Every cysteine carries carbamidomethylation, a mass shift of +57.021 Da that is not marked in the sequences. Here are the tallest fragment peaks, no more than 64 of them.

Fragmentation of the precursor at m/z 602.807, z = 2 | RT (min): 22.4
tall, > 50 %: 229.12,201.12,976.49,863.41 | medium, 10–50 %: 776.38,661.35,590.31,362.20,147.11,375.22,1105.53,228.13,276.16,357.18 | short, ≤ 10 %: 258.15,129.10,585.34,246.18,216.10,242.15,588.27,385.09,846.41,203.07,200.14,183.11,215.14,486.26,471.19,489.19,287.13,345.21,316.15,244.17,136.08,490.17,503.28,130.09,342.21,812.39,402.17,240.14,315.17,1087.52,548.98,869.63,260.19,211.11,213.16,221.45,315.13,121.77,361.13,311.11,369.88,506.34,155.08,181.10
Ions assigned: {"147.11": "y1 +K", "276.16": "y2 +E", "375.22": "y3 +V", "503.28": "y4 +Q", "590.31": "y5 +S", "661.35": "y6 +A", "776.38": "y7 +D", "863.41": "y8 +S", "976.49": "y9 +L", "1105.53": "y10 +E", "229.12": "b2 +VE", "342.21": "b3 +L", "129.10": "y1-H2O", "130.09": "y1-NH3", "258.15": "y2-H2O", "486.26": "y4-NH3", "1087.52": "y10-H2O", "211.11": "b2-H2O", "812.39": "b8-H2O", "201.12": "a2", "200.14": "QV-CO internal", "203.07": "SD internal", "216.10": "SQ internal", "228.13": "QV internal", "287.13": "ASQ internal", "315.17": "SQV internal", "316.15": "LSD internal", "357.18": "QVE internal", "361.13": "SDAS internal"}
Match: VELSDASQVEK (confident, 99%)
PTMs: none; Formula: C50H85N13O21; Theoretical neutral mass: 1203.5983 Da; Matched intensity: 79%; Bonds covered: 10 of 10; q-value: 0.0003; Observed mass: 1203.599 Da

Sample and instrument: Enzymatic digestion was performed using trypsin. Fragmentation by HCD; spectra measured on Q Exactive HF.